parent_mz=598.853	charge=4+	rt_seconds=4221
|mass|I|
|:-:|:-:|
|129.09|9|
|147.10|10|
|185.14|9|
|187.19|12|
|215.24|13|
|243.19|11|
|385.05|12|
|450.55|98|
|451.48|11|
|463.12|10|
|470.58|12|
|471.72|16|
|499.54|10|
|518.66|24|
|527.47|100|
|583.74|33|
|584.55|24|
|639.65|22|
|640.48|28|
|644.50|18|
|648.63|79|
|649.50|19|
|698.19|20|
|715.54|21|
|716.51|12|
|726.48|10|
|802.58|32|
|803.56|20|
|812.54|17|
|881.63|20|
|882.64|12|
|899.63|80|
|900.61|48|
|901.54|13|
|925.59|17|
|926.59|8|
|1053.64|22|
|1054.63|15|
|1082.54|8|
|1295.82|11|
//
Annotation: y1 +K (147.10), y6 (644.50), y7 +A (715.54), y8 +S (802.58), y9 +P (899.63), y9(2+) (450.55), b2 +LT (215.24), b6 (726.48), b8 +QA (925.59), b9 +Q (1053.64), b9(2+) (527.47), b10(2+) +I (583.74), b11 +E (1295.82), b11(2+) (648.63), b12(2+) +V (698.19), y1-18 (129.09), y2-17 (243.19), y9-18 (881.63), b11-18(2+) (639.65), a2 or y3(2+) (187.19), y7 13C (716.51), y8 13C (803.56), y9 13C (900.61), b8 13C (926.59), b9 13C (1054.63)
Leading candidate: LTIQNRQAQIEVVPSASALIIK, 0.99
Formula: C106H186N30O32 | Calculated mass: 2391.3849 Da | Backbone bonds with an ion: 12 of 21 | Protein's organism: Homo sapiens | Neutral mass: 2391.383 Da | Order taken from the database: L1-T2, I3-R6, Q7-A8, S17-I21

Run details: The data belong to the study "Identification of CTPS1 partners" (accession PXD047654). The analysed material came from Homo sapiens. Conditions of this sample: strain: HEK293T; material: cells; extract: GFP-Trap immunoprecipitate, on-bead tryptic digest. Digestion protease: trypsin. Setup: Orbitrap Fusion, HCD. Fragment m/z values are accurate only to about 0.5.